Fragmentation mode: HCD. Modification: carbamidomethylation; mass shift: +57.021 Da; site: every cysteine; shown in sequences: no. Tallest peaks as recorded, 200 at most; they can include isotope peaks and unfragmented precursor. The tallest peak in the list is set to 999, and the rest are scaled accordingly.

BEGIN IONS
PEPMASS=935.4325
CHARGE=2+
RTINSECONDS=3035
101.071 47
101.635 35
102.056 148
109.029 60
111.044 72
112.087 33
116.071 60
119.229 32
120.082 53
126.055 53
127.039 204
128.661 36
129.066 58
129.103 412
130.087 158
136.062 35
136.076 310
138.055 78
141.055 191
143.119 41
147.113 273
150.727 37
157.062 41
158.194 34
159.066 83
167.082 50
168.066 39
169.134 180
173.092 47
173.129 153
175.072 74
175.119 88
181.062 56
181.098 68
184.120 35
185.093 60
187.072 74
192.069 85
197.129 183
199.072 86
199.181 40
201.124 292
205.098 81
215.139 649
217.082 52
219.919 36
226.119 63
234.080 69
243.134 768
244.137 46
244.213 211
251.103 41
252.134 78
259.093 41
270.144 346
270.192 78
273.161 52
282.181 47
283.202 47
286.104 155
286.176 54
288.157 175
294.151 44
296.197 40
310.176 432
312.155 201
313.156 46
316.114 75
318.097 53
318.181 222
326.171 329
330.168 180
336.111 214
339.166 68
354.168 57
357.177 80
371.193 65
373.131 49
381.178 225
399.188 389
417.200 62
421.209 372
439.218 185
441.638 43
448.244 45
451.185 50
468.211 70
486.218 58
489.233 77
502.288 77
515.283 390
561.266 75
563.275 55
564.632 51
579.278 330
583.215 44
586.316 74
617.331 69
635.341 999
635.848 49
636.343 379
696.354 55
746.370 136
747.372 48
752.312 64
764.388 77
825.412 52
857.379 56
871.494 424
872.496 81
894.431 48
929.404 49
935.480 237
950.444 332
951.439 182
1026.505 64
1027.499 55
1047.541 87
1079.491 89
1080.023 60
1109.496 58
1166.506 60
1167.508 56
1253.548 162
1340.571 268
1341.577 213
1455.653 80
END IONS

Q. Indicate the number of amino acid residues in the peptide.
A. A total of 17 residues.

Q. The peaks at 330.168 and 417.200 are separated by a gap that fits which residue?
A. The separation is 87.032, consistent with serine (S) at residue mass 87.032.

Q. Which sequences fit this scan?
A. LESSLSSSEGEEPVEYK (confidence 99%)

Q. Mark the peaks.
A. y5 = 635.341; b2 = 243.134; a2 = 215.139; y2 = 310.176; y1-H2O = 129.103; b4-H2O = 399.188; y5 M+1 = 636.343; y3-H2O = 421.209; internal SSL-H2O = 270.144; y8 = 950.444; internal EPV = 326.171; imm Y = 136.076; internal SL = 201.124; y1 = 147.113; y12 = 1340.571; y12 M+1 = 1341.577; b3-H2O = 312.155; y3 = 439.218; internal PV = 197.129; y8 M+1 = 951.439; internal PV-CO = 169.134; b3 = 330.168; internal SSL = 288.157; y11 = 1253.548; y1-NH3 = 130.087; internal SL-CO = 173.129; imm E = 102.056; y6-H2O = 746.370; y9 = 1079.491; internal ES-H2O = 199.072; y6 = 764.388; internal PVEY = 489.233; internal EGE = 316.114; internal EG = 187.072; internal SS = 175.072; y5-H2O = 617.331; b4 = 417.200; y10 = 1166.506; y10 M+1 = 1167.508; internal ES = 217.082; y6-H2O M+1 = 747.372; b3-H2O M+1 = 313.156; b2 M+1 = 244.137; internal SS-H2O = 157.062; internal EE = 259.093